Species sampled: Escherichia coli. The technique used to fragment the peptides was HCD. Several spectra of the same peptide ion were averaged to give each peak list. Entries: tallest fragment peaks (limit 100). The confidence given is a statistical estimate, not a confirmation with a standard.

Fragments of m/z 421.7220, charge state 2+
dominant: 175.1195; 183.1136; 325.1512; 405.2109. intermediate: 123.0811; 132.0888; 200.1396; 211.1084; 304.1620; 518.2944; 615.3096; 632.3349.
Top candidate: Q[-17.0265]VNLTER
How sure: 99%
Mods: cyclisation to pyroglutamate on Q1 | Calculated monoisotopic mass: 841.4294 Da | Explained intensity: 90% | Bonds covered: 5 of 6
Fragment assignments:
- y1, 175.12
- a2, 183.11
- b2, 211.11
- y2, 304.16
- b3, 325.15
- y3, 405.21
- y4, 518.29
- y5-NH3, 615.31
- y5, 632.33